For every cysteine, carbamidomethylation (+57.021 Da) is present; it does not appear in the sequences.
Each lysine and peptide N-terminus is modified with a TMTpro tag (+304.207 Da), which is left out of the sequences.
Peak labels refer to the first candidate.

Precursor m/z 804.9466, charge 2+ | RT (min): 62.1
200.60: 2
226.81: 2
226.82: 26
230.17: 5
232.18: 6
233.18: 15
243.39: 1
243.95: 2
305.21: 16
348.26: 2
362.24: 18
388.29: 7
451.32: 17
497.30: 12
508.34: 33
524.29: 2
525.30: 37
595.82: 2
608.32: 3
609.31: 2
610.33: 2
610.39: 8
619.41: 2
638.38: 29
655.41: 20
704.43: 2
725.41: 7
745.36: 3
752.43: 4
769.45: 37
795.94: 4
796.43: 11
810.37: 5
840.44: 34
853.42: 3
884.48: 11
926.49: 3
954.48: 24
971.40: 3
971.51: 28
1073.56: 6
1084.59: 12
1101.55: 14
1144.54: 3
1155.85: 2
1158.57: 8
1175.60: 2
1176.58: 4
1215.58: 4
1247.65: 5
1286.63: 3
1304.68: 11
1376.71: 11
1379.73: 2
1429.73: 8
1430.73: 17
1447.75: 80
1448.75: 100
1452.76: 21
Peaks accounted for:
y1 +K 451.32
y2 +G 508.34
y3 +F 655.41
y4 +N 769.45
y5 +D 884.48
y6 +S 971.51
y7 +I 1084.59
y8 +Y 1247.65
b1 +G 362.24
b2 +Y 525.30
b3 +I 638.38
b4 +S 725.41
b5 +D 840.44
b6 +N 954.48
b7 +F 1101.55
b8 +G 1158.57
y4-NH3 752.43
a2 497.30
a3 610.39
a6 926.49
a7 1073.56
prec-H2O^2 795.94
prec-NH3^2 796.43
whole tag 305.21
Proposed peptides:
1. GYISDNFGK | almost certain
Modifications: only the fixed ones
Formula: C61[13C]14H115N13[15N]4O21
Intensity explained: 52%
Bonds covered: 8 of 8
Neutral mass: 1607.879 Da

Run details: The digestion used trypsin. Instrument: Orbitrap Fusion Lumos.